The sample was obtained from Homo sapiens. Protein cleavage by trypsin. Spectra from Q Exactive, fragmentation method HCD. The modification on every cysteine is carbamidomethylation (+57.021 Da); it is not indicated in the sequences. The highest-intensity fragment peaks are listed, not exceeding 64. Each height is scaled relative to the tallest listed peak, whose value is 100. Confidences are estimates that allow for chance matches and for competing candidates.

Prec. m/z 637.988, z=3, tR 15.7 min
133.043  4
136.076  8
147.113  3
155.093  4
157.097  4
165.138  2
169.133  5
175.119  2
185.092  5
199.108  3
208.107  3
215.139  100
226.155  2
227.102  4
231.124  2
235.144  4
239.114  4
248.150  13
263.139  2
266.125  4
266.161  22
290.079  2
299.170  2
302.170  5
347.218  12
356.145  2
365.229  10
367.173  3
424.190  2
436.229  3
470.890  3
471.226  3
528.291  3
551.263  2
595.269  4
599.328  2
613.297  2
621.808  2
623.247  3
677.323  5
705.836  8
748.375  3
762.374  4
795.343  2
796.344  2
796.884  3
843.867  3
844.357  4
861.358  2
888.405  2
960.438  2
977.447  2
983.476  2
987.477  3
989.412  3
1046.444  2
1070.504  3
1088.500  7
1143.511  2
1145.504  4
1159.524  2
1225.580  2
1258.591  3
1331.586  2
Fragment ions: y2 at 215.139, y3 at 302.170, b2 at 266.161, b3 at 365.229, b4 at 528.291, b5 at 599.328, b7 at 888.405, b8 at 987.477, b10 at 1225.580, b10^2 at 613.297, b11^2 at 677.323, b12^2 at 705.836, b13^2 at 762.374, b2-H2O at 248.150, b3-H2O at 347.218, b9-H2O at 1070.504, b14-H2O^2 at 796.884, int SP-CO at 157.097, int SP at 185.092, int VY-CO at 235.144, int TH at 239.114, int VY at 263.139, int HQ at 266.125, int CE at 290.079, int QGL at 299.170, int THQ at 367.173, int THQG at 424.190, int HQGL at 436.229, C(cam) immonium at 133.043, Y immonium at 136.076
Top candidate: HKVYACEVTHQGLSSPV (0.99)
Modified residues: only the fixed ones
Elemental formula: C83H130N24O26S
Calculated mass: 1910.9309 Da
Explained intensity: 72%
Backbone bonds with an ion: 12 of 16
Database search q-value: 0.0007
Peptide ends: one end was not made by the enzyme
Order not shown by the fragments: H1-K2, C6-E7, T9-H10, P16-V17